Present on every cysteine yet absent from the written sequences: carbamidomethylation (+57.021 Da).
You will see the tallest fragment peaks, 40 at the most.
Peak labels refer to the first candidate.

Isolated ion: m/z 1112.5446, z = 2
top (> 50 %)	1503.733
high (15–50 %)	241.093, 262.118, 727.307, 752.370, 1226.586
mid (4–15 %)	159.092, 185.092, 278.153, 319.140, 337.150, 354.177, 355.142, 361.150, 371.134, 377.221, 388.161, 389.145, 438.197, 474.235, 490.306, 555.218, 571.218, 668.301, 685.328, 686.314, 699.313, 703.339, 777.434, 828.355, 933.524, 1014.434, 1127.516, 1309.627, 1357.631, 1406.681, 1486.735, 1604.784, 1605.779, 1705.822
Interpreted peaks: y2 +MK 278.153, y3 +V 377.221, y4 +L 490.306, y6 +TW 777.434, y8 +GV 933.524, y11 +CSE 1309.627, y12 +P 1406.681, y13 +P 1503.733, y13(2+) 752.370, y14 +T 1604.784, y15 +T 1705.822, b2 +FN 262.118, b3 +G 319.140, b4-H2O 388.161, b4-NH3 389.145, b7-H2O 703.339, internal-PPC 355.142, internal-PPCSE 571.218, Imm-W 159.092, y14 13C 1605.779
Candidates, best first:
- FNGSLTTPPCSEGVTWLVMK: near certain
Calculated mass: 2223.0704 Da; Mass error: +1.9 ppm; Intensity explained: 61%; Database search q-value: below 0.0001; Protein match: Carbonic anhydrase (cah, B6EIU7); Position in protein: 182-201; Species: Aliivibrio salmonicida; Observed mass: 2223.075 Da

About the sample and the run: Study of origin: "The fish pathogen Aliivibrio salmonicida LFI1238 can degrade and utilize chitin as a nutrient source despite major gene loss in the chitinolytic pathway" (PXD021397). The sample material stems from Aliivibrio salmonicida LFI1238. Recorded for this sample: strain: LFI1238; medium: minimal medium with 1% beta-chitin as sole carbon source; time: mid-exponential phase. Enzyme used for proteolysis: trypsin. The spectra come from Q Exactive, and fragmentation was by HCD.